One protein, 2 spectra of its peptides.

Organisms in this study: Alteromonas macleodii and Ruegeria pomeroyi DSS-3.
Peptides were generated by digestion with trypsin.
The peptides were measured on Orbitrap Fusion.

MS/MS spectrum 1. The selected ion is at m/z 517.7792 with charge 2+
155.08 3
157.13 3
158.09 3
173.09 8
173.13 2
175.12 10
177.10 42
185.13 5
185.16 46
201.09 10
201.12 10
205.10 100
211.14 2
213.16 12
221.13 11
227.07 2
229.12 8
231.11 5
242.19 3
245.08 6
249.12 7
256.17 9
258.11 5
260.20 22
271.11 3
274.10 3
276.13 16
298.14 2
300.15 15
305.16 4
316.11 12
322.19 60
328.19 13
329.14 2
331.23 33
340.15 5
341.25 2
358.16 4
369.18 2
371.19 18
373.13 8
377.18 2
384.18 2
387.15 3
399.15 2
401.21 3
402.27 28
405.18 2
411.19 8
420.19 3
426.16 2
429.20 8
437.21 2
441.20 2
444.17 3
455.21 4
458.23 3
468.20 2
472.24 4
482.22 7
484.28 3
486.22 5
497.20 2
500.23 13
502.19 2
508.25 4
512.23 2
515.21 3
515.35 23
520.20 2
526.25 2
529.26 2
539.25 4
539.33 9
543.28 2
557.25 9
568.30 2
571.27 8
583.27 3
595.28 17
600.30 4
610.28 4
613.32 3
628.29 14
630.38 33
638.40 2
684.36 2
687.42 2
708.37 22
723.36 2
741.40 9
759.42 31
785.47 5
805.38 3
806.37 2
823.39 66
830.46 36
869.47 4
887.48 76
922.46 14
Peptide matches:
* FGAEDLAALK	99%
Interpreted peaks: [(260.20, "y2"), (331.23, "y3"), (402.27, "y4"), (515.35, "y5"), (630.38, "y6"), (759.42, "y7"), (830.46, "y8"), (887.48, "y9"), (205.10, "b2"), (276.13, "b3"), (405.18, "b4"), (520.20, "b5"), (242.19, "y2-H2O"), (869.47, "y9-H2O"), (502.19, "b5-H2O"), (177.10, "a2"), (377.18, "a4"), (157.13, "int(LA-CO)"), (173.09, "int(AE-CO)"), (185.13, "int(LA)"), (201.09, "int(AE)"), (201.12, "int(DL-CO)"), (227.07, "int(ED-H2O)"), (229.12, "int(DL)"), (245.08, "int(ED)"), (256.17, "int(LAA)"), (258.11, "int(GAE)"), (300.15, "int(DLA)"), (316.11, "int(AED)"), (340.15, "int(EDL-H2O)"), (358.16, "int(EDL)"), (371.19, "int(DLAA)"), (373.13, "int(GAED)"), (429.20, "int(AEDL)")]

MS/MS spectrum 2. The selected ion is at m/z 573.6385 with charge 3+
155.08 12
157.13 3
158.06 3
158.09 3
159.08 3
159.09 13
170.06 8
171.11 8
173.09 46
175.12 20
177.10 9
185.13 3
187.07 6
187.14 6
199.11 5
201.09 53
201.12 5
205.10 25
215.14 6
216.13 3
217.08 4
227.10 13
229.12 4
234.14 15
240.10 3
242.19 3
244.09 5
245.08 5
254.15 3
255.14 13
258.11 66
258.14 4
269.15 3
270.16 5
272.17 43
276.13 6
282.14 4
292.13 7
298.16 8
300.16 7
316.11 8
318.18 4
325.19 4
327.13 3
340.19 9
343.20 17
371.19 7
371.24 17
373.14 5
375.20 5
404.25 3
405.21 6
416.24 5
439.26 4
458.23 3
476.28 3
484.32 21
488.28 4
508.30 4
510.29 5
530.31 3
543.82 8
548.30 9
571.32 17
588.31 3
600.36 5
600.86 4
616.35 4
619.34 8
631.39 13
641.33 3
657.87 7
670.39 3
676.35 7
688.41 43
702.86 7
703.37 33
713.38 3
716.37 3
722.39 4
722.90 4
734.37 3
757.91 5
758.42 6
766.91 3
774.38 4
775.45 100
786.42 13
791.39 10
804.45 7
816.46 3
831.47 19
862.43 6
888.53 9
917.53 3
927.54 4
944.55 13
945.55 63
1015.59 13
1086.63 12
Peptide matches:
* FGAEDLAALKSQIAER	99%
Interpreted peaks: [(175.12, "y1"), (375.20, "y3"), (488.28, "y4"), (616.35, "y5"), (703.37, "y6"), (831.47, "y7"), (416.24, "y7++"), (944.55, "y8"), (1015.59, "y9"), (508.30, "y9++"), (1086.63, "y10"), (543.82, "y10++"), (600.36, "y11++"), (657.87, "y12++"), (722.39, "y13++"), (757.91, "y14++"), (786.42, "y15++"), (205.10, "b2"), (276.13, "b3"), (158.09, "y1-NH3"), (713.38, "y13-H2O++"), (177.10, "a2"), (300.16, "int(DLA)"), (316.11, "int(AED)"), (373.14, "int(GAED)"), (722.90, "y13++ iso1"), (758.42, "y14++ iso1")]
Probable co-eluting peptide: AEGLSGFLVPR, 2+, precursor 573.32. Ions: b2 201.09, b3 258.11, y2 272.17, b4 371.19, y3 371.24, b5 458.23, y4 484.32, y5 631.39, y6 688.41, y7 775.45, y8 888.53, y9 945.55

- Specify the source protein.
  Trigger factor (tig, Q5LR43, Ruegeria pomeroyi).

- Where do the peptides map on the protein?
  FGAEDLAALK (260-269), FGAEDLAALKSQIAER (260-275).

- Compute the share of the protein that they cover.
  4%, that is 16 of 443 residues.